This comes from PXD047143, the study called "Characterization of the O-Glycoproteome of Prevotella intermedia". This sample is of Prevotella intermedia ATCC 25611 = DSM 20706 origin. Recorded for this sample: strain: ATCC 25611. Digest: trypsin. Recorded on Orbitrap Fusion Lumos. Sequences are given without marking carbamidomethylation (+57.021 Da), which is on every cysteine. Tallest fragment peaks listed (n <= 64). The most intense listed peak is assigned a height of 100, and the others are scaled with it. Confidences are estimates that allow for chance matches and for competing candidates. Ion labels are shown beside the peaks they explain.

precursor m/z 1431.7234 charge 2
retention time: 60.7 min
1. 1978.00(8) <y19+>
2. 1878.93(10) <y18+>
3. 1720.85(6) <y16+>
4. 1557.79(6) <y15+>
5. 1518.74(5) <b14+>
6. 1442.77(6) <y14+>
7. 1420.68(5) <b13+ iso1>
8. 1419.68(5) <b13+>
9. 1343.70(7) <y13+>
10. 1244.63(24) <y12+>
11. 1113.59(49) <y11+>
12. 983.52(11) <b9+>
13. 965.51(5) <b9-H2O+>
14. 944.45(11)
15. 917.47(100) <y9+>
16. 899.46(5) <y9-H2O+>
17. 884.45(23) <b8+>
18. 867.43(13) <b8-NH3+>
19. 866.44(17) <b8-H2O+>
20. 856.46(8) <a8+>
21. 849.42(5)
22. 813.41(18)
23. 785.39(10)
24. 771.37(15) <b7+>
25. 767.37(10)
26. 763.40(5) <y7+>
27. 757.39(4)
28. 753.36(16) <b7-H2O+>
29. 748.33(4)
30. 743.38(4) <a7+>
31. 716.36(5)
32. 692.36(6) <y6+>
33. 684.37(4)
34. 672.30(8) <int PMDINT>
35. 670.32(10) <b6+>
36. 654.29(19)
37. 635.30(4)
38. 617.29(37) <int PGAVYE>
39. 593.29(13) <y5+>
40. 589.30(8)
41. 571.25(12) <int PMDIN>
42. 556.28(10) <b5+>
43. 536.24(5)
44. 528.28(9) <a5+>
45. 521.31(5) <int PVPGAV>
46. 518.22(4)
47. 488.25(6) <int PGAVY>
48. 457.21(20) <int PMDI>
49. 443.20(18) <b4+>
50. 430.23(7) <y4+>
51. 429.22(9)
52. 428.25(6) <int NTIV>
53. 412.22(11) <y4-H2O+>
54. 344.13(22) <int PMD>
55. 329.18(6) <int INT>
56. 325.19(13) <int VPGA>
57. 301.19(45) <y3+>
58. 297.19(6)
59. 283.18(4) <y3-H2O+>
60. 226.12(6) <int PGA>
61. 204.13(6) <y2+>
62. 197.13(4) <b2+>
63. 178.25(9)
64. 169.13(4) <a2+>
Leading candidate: VPMDINTIVGTYDVVMPVPGAVYEPGK as its M+1 isotope
Conf.: high
Chemical formula: C130H205N29O39S2
Share of listed intensity explained: 83%
Backbone bonds with an ion: 20 of 26
Stretches of unproven order: V1-P2, M3-D4, G10-T11, P17-V18, P19-G20, G26-K27